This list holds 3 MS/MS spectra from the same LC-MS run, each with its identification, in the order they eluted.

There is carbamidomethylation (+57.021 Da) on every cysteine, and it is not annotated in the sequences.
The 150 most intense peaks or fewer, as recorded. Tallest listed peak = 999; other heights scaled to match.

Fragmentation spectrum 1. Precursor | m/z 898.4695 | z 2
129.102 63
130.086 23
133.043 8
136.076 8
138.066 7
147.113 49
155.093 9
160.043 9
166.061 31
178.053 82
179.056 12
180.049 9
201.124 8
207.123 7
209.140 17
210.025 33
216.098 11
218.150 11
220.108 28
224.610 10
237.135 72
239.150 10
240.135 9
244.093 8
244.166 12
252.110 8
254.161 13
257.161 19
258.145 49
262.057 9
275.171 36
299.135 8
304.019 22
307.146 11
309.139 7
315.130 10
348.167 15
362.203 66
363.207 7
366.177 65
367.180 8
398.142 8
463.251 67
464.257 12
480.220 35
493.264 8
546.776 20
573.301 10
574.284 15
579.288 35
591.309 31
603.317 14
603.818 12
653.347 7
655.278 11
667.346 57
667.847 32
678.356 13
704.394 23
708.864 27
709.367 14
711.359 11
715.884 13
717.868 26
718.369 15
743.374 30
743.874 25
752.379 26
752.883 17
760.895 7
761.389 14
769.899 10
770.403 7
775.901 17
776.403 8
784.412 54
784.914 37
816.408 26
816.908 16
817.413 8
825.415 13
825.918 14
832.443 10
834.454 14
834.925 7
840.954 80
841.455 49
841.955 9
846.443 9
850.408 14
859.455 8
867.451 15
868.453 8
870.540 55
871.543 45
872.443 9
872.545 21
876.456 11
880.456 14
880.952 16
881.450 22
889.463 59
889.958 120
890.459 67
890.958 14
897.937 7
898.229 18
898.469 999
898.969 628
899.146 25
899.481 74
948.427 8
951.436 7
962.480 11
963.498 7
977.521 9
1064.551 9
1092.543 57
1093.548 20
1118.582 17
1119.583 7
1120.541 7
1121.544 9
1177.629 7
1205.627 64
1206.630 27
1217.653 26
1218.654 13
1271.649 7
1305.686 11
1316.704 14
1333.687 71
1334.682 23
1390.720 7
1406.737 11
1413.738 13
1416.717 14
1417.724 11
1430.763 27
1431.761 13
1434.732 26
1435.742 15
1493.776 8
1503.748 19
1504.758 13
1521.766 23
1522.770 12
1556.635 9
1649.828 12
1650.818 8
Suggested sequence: QLTRM[Oxidation]LADFLRCQK, good
Peak annotations: 898.469 (precursor++), 898.969 (precursor++ isotope), 889.958 (precursor-NH3++), 890.459 (precursor-NH3++ isotope), 1205.627 (b10+), 129.102 (y1-H2O+), 889.463 (precursor-H2O++), 1092.543 (b9+), 258.145 (y2-NH3+), 147.113 (y1+), 275.171 (y2+), 591.309 (y4+), 1206.630 (b10+ isotope), 752.379 (b12-H2O++), 816.408 (b13-H2O++), 1521.766 (b12+), 704.394 (y5+), 130.086 (y1-NH3+), 546.776 (b9++), 1093.548 (b9+ isotope), 257.161 (y2-H2O+), 1503.748 (b12-H2O+), 752.883 (b12-H2O++ isotope), 816.908 (b13-H2O++ isotope), 574.284 (y4-NH3+), 834.454 (y13++), 825.918 (b13++ isotope), 603.317 (b10++), 761.389 (b12++), 890.958 (precursor-NH3++ 2nd isotope), 825.415 (b13++), 1504.758 (b12-H2O+ isotope), 603.818 (b10++ isotope), 1649.828 (b13+), 1522.770 (b12+ isotope), 1064.551 (a9+), 1650.818 (b13+ isotope), 133.043 (imm. C(cam)), 1493.776 (a12+), 817.413 (b13-H2O++ 2nd isotope)

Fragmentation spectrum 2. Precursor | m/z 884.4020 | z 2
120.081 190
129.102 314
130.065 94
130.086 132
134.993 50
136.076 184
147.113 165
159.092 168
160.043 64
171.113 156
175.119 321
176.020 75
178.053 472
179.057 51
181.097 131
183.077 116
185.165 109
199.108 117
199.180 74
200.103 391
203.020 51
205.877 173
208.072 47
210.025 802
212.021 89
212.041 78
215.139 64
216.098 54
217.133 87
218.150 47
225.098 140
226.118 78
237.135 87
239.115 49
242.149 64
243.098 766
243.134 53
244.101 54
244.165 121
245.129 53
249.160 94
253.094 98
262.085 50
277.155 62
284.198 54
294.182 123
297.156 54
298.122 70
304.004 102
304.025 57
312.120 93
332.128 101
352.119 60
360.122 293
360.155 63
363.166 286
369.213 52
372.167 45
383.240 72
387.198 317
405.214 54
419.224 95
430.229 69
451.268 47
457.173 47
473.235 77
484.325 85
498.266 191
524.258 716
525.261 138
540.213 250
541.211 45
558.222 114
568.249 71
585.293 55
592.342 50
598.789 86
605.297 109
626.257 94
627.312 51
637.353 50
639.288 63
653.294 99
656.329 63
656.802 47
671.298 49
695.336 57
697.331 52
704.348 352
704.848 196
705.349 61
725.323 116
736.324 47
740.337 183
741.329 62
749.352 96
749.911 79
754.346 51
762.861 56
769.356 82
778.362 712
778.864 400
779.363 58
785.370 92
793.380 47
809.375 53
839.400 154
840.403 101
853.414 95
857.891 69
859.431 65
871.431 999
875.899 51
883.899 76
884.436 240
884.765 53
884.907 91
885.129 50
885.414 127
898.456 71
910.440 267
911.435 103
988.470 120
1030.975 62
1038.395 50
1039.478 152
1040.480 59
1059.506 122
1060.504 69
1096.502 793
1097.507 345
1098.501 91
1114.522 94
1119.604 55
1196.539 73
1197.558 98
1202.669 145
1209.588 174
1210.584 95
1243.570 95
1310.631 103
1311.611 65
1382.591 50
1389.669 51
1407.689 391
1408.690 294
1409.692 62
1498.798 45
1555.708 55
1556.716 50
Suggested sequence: AECPTLGEAVTDHPDR, firm
Peak annotations: 1096.502 (y10+), 524.258 (y4+), 1407.689 (y13+), 704.348 (y13++), 1097.507 (y10+ isotope), 175.119 (y1+), 387.198 (y3+), 1408.690 (y13+ isotope), 910.440 (y8+), 704.848 (y13++ isotope), 740.337 (y6+), 1209.588 (y11+), 839.400 (y7+), 1039.478 (y9+), 525.261 (y4+ isotope), 183.077 (b2-H2O+), 605.297 (y11++), 1310.631 (y12+), 840.403 (y7+ isotope), 1210.584 (y11+ isotope), 1098.501 (y10+ 2nd isotope), 639.288 (y5+), 1409.692 (y13+ 2nd isotope), 705.349 (y13++ 2nd isotope), 1040.480 (y9+ isotope), 695.336 (y13-H2O++), 369.213 (internal PTLG), 1389.669 (y13-H2O+), 875.899 (precursor-NH3++)

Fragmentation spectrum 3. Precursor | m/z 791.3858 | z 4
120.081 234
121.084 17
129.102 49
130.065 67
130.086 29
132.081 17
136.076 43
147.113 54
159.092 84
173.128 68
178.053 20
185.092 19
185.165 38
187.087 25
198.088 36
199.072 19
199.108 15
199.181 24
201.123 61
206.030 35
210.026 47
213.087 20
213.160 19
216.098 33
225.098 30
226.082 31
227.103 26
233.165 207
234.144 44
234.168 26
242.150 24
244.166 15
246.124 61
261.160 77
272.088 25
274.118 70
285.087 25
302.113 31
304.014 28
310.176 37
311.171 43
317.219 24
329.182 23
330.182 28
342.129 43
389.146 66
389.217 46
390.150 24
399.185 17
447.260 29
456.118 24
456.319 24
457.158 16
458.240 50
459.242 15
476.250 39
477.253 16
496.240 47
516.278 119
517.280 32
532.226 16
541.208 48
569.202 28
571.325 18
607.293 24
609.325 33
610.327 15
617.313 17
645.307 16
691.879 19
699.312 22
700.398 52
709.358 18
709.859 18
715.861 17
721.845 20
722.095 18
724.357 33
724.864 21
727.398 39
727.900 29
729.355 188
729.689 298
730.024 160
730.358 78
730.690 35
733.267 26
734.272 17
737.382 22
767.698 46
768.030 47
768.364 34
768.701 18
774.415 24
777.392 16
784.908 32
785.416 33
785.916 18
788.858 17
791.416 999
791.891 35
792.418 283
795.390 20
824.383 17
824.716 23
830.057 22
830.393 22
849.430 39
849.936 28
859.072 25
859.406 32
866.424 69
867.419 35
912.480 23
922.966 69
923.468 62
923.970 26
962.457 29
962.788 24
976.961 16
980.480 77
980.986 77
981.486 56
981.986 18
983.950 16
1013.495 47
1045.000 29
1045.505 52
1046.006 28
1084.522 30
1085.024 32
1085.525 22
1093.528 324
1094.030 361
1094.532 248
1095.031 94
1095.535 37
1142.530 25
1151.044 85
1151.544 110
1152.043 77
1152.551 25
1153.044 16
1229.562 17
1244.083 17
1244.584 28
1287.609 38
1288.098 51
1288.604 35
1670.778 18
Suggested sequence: FLQSISWDPEDFEDAWKRPDALPGQSK, firm
Peak annotations: 1094.030 (y19++ isotope), 1093.528 (y19++), 729.689 (y19+++ isotope), 1094.532 (y19++ 2nd isotope), 120.081 (imm. F), 233.165 (a2+), 729.355 (y19+++), 730.024 (y19+++ 2nd isotope), 516.278 (y5+), 1151.544 (y20++ isotope), 1095.031 (y19++ 3rd isotope), 1151.044 (y20++), 159.092 (imm. W), 730.358 (y19+++ 3rd isotope), 261.160 (b2+), 980.480 (y17++), 980.986 (y17++ isotope), 1152.043 (y20++ 2nd isotope), 274.118 (internal SW), 922.966 (y16++), 173.128 (internal SI-CO), 389.146 (internal SWD), 923.468 (y16++ isotope), 201.123 (internal SI), 246.124 (internal SW-CO), 981.486 (y17++ 2nd isotope), 147.113 (y1+), 700.398 (y7+), 1045.505 (y18++ isotope), 458.240 (b4-H2O+), 129.102 (y1-H2O+), 768.030 (y20+++ isotope), 767.698 (y20+++), 389.217 (b3+), 234.144 (y2+), 342.129 (internal DPE), 311.171 (internal LQS-H2O), 727.398 (y13++), 476.250 (b4+), 849.430 (y15++), 198.088 (internal QS-H2O), 768.364 (y20+++ 2nd isotope), 216.098 (internal QS), 785.416 (y14++ isotope), 784.908 (y14++), 1085.024 (y19-H2O++ isotope), 517.280 (y5+ isotope), 302.113 (internal WD), 1084.522 (y19-H2O++), 1045.000 (y18++), 727.900 (y13++ isotope), 130.086 (y1-NH3+), 1046.006 (y18++ 2nd isotope), 1244.584 (y21++ isotope), 849.936 (y15++ isotope), 923.970 (y16++ 2nd isotope), 733.267 (internal PEDFED), 227.103 (internal PE), 234.168 (a2+ isotope), 1152.551 (y20++ 3rd isotope), 1142.530 (y20-NH3++), 242.150 (internal LQ), 390.150 (internal SWD isotope), 329.182 (internal LQS), 912.480 (y9+), 1085.525 (y19-H2O++ 2nd isotope), 213.087 (internal DP), 185.092 (internal DP-CO), 691.879 (y12++), 981.986 (y17++ 3rd isotope), 768.701 (y20+++ 3rd isotope), 785.916 (y14++ 2nd isotope), 571.325 (b5-H2O+), 1244.083 (y21++), 734.272 (internal PEDFED isotope), 121.084 (imm. F isotope), 477.253 (b4+ isotope), 457.158 (internal DPED), 199.108 (internal PE-CO), 459.242 (b4-H2O+ isotope)

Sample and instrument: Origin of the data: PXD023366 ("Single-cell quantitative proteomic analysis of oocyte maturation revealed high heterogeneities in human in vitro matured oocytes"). The sample is from Homo sapiens. Single oocytes lysed in RapiGest, reduced with DTT, alkylated with iodoacetamide, digested with trypsin, desalted on StageTips; label-free LC-MS/MS on a Q Exactive HF. Digestion of the proteins employed trypsin. Spectra were recorded on Q Exactive HF using HCD fragmentation.